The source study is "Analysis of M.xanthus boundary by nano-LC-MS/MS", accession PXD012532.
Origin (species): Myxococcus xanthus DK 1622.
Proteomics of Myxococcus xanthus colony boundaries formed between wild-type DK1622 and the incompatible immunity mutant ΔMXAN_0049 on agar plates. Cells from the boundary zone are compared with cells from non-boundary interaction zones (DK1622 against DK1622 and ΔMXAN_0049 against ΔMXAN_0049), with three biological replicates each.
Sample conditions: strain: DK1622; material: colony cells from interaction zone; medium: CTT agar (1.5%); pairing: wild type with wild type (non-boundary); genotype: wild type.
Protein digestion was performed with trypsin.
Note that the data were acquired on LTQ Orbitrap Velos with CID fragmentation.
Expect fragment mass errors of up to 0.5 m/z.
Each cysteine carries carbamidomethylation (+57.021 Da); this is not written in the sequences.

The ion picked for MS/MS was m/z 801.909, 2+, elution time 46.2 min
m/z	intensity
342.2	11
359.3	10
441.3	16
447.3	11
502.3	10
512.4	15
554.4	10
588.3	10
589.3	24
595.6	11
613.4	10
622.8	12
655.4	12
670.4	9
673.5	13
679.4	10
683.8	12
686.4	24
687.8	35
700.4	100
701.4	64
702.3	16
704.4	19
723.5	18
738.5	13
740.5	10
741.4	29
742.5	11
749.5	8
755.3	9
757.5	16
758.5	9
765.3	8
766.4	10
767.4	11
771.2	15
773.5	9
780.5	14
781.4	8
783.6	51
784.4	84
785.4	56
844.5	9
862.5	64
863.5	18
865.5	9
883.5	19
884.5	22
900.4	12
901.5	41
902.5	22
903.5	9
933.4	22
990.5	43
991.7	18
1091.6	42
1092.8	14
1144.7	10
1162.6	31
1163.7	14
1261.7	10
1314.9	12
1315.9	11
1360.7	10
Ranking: {"EVIVATGAGTDSNVNR": 0.99}
Modified residues: none | Calculated monoisotopic mass: 1601.8009 Da | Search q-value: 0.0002 | Source protein: Purine nucleoside phosphorylase DeoD-type (deoD, Q1D9Z7) | Protein's organism: Myxococcus xanthus | Precursor neutral mass: 1601.803 Da
Labelled peaks:
862.5,y8
990.5,y10
1091.6,y11
687.8,y14²⁺
1162.6,y12
741.4,b8
686.4,y6-H2O
589.3,y5
933.4,y9
704.4,y6
723.5,b8-H2O
863.5,y8+i
441.3,b4
512.4,b5
1163.7,y12+i
780.5,b9-H2O
742.5,b8+i
342.2,b3
1261.7,y13
502.3,y4
613.4,b6
670.4,b7
781.4,b9-H2O+i